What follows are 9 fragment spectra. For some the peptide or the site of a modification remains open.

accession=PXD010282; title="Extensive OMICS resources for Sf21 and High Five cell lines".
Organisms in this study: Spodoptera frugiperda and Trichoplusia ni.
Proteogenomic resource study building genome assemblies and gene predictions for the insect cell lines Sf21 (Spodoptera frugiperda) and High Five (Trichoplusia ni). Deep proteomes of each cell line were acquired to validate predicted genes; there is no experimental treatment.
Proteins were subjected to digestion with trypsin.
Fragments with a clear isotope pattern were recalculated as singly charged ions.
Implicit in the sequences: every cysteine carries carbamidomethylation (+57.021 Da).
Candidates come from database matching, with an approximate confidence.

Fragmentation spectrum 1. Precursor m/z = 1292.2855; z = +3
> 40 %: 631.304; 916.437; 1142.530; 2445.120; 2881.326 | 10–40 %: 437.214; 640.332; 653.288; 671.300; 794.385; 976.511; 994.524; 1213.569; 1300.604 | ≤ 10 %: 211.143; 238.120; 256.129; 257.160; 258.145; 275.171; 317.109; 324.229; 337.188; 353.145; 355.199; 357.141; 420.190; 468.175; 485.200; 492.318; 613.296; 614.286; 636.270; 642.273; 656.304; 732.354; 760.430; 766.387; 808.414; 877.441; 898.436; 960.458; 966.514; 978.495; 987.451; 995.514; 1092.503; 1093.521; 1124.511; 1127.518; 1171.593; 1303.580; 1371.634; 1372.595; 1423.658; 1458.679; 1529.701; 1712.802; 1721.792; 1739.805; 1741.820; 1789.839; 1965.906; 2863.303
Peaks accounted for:
275.171: y2
631.304: y6
732.354: y7
916.437: y9
1142.530: y11
1213.569: y12
1300.604: y13
1371.634: y14
1458.679: y15
1529.701: y16
1789.839: y18
2445.120: y24
2881.326: y29
317.109: b3
485.200: b5
671.300: b7
994.524: b10
257.160: y2-H2O
258.145: y2-NH3
613.296: y6-H2O
614.286: y6-NH3
898.436: y9-H2O
1124.511: y11-H2O
987.451: y20-NH3++
2863.303: y29-H2O
468.175: b5-NH3
653.288: b7-H2O
976.511: b10-H2O
1171.593: b12-NH3
211.143: int(PL)
238.120: int(PAS-H2O)
256.129: int(PAS)
324.229: int(PLL)
355.199: int(PASV)
357.141: int(PGSD)
437.214: int(PPGAN)
656.304: int(PPYPSN)
Best match: SNDPASVPLLPPGANPPYPSNPYASASAPEPSTPGSDQK
Assignment confidence: fairly high, 90%
Matched intensity: 81% | Bonds covered: 16 of 38 | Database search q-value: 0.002 | Protein: Arrestin domain-containing protein 17-like isoform X1 (LOC113503511, A0A7E5WKM4)

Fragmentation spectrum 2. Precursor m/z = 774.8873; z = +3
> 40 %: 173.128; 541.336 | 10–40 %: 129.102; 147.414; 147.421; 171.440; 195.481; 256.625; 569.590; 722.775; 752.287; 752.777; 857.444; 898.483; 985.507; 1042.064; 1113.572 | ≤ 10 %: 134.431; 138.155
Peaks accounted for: no assignments
Best match: no confident match

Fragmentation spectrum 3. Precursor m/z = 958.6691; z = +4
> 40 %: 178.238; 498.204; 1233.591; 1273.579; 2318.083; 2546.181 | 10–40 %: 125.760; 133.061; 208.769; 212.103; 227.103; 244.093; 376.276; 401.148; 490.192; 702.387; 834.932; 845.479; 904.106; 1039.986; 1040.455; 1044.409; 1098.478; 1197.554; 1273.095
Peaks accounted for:
1098.478: y9
1197.554: y10
1273.095: y22++
244.093: b2
Best match: DQPNYDGPPGMDPEGALDTNWHQVVESFDDMNLK
Assignment confidence: low, 60%
Alternatives: none of these (low, 40%)

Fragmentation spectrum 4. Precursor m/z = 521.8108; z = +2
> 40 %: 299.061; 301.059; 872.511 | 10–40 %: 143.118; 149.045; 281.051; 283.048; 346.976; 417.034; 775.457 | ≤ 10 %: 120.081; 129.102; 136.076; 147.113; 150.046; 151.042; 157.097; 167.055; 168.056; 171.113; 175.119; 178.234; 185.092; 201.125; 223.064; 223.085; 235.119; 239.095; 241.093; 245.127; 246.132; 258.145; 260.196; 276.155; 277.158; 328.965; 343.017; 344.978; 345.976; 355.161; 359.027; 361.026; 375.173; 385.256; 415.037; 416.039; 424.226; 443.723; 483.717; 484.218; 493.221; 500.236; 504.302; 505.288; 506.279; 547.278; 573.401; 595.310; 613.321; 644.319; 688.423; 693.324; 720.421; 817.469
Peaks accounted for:
147.113: y1
260.196: y2
573.401: y5
688.423: y6
775.457: y7
872.511: y8
171.113: b2
129.102: y1-H2O
143.118: a2
500.236: int(PSDVT)
613.321: int(PSDVTI)
Best match: GLPSDVTIIK
Assignment confidence: fairly high, 85%
Alternatives: none of these (very low, 15%)
Matched intensity: 30% | Bonds covered: 6 of 9 | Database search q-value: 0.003 | Protein: Matrix metalloproteinase-2-like isoform X1 (LOC113504570, A0A7E5WPT6)

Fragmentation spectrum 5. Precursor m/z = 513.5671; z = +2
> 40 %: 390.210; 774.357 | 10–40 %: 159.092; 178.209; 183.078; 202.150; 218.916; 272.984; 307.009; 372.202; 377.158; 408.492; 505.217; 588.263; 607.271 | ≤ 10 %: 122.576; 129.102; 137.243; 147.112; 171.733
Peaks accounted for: no assignments
Best match: no reliable match

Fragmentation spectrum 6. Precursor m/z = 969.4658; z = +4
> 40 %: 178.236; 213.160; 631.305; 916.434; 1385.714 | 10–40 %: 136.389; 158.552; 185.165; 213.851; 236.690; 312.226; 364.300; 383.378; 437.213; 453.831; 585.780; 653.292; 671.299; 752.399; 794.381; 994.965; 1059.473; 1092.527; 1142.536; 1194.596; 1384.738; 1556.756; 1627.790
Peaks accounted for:
631.305: y6
916.434: y9
1142.536: y11
671.299: b7
653.292: b7-H2O
437.213: int(PPGAN)
Best match: SNDPASVPLLPPGANPPYPSNPYASASAPEPSTPGSDQK
Assignment confidence: low, 60%
Alternatives: none of these (low, 40%)

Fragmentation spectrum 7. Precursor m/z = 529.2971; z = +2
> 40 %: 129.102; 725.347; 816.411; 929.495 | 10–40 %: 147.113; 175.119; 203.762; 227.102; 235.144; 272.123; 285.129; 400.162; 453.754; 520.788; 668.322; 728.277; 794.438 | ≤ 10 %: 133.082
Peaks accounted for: no assignments
Best match: no confident match

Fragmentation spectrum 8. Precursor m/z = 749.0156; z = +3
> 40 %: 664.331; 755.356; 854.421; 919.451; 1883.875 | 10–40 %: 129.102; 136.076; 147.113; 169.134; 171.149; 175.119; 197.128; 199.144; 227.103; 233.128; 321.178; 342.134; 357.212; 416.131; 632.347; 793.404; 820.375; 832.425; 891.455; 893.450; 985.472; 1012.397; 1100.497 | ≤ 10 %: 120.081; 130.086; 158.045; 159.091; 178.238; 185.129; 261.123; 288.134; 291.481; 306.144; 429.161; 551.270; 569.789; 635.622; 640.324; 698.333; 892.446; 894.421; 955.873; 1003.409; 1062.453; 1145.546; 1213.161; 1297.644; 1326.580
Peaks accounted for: no assignments
Best match: unknown

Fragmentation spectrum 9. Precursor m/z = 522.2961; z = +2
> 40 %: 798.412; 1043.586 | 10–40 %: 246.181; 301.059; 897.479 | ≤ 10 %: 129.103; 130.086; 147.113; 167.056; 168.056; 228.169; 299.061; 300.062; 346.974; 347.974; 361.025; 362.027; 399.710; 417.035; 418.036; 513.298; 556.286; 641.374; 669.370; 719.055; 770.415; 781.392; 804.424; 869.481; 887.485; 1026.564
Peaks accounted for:
147.113: y1
246.181: y2
887.485: y9
556.286: b6
669.370: b7
798.412: b8
399.710: b8++
897.479: b9
129.103: y1-H2O
130.086: y1-NH3
228.169: y2-H2O
869.481: y9-H2O
781.392: b8-NH3
641.374: a7
770.415: a8
1043.586: precursor
Best match: RPTGGSLEVK
Assignment confidence: fairly high, 90%
Matched intensity: 78% | Bonds covered: 5 of 9 | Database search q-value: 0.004 | Protein: Coiled-coil and C2 domain-containing protein 1-like isoform X1 (LOC113508184, A0A7E5X3I3)